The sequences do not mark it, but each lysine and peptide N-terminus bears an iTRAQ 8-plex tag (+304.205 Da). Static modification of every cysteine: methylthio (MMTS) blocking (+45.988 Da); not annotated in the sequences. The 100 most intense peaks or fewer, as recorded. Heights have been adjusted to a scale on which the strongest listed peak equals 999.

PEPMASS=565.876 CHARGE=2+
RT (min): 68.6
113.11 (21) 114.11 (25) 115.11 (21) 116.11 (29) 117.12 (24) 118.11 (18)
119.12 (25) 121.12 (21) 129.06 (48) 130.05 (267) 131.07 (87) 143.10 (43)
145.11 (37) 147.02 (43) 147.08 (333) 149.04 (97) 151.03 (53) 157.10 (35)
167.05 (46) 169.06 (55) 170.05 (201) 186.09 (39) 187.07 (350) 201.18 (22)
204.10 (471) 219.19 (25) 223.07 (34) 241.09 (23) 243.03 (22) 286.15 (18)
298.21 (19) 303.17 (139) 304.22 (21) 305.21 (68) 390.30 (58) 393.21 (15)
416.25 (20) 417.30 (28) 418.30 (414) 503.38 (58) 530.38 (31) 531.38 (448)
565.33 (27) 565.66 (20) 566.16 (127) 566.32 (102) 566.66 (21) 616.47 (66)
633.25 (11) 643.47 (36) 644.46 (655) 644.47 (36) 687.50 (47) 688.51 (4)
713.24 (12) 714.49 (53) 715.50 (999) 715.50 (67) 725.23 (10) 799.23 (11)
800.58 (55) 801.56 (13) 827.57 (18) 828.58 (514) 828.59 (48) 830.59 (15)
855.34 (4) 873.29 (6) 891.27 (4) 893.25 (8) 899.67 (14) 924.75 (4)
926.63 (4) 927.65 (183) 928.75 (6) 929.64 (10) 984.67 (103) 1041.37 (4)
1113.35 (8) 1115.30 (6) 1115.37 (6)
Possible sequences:
* LLLAIVGQ - 99%
Modified residues: only the fixed ones | Matched intensity: 57% | Bonds covered: 7 of 7 | Protein match: Annexin A7 (ANXA7, P20073) | Position in protein: 481-488 | Taxon: Homo sapiens | Order not shown by the fragments: none
Fragment annotation:
reporter ion: 113.11
reporter ion: 114.11
reporter ion: 115.11
reporter ion: 116.11
reporter ion: 117.12
reporter ion: 118.11
reporter ion: 119.12
reporter ion: 121.12
y1-17: 130.05
y1: 147.08
VG internal: 157.10
y2-18: 186.09
y2-17: 187.07
y2: 204.10
LLA internal: 298.21
y3: 303.17
whole tag: 305.21
a1: 390.30
y4: 416.25
b1: 418.30
a2: 503.38
b2: 531.38
a3: 616.47
b3: 644.46
a4: 687.50
a4 iso1: 688.51
b4: 715.50
b5: 828.59
b6: 927.65
b7: 984.67

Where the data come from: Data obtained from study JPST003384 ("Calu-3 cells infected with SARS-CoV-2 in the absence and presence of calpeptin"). In terms of species, the sample is from Homo sapiens. Sample details: strain: Calu-3; material: cells. Cleaved with trypsin. The spectra were recorded on TripleTOF 5600.